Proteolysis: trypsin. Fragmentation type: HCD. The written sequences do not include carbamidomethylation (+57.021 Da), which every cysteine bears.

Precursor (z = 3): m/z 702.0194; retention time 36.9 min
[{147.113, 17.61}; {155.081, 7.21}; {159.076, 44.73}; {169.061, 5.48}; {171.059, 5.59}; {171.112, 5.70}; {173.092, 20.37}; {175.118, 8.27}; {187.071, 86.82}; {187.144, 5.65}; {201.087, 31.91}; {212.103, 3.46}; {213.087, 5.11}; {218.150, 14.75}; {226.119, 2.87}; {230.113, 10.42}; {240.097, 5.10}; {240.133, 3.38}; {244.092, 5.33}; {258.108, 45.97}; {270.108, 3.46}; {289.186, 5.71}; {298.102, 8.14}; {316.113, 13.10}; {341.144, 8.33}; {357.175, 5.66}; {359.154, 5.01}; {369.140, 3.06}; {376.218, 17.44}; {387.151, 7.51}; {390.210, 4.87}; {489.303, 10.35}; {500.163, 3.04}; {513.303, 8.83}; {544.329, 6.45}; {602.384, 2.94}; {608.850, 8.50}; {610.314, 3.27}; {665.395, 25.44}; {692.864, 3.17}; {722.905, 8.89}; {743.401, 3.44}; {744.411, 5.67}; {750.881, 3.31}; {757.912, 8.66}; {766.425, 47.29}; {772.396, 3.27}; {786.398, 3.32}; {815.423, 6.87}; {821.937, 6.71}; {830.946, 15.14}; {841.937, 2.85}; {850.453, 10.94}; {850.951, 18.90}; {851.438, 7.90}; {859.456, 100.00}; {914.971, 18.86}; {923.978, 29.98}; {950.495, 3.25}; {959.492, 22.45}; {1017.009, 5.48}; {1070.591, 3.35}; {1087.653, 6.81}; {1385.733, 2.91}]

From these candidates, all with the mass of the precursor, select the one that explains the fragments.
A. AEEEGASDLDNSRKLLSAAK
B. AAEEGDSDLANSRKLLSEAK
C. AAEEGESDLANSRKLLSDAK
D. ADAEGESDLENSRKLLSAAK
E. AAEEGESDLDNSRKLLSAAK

D, sequence ADAEGESDLENSRKLLSAAK. Totals of matched b and y ions: 10 for A, 7 for B, 4 for C, 20 for D and 9 for E.

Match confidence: 99%
Ion assignments:
147.11: y1
218.15: y2
289.19: y3
376.22: y4
489.30: y5
602.38: y6
1087.65: y10
544.33: y10++
608.85: y11++
665.40: y12++
722.91: y13++
766.43: y14++
830.95: y15++
859.46: y16++
923.98: y17++
959.49: y18++
1017.01: y19++
187.07: b2
258.11: b3
387.15: b4
757.91: y14-NH3++
821.94: y15-H2O++
850.45: y16-H2O++
850.95: y16-NH3++
914.97: y17-H2O++
950.50: y18-H2O++
169.06: b2-H2O
240.10: b3-H2O
369.14: b4-H2O
159.08: a2
230.11: a3
359.15: a4
173.09: internal AE-CO
201.09: internal AE
244.09: internal EN
298.10: internal DAE-H2O
316.11: internal DAE
357.18: internal LEN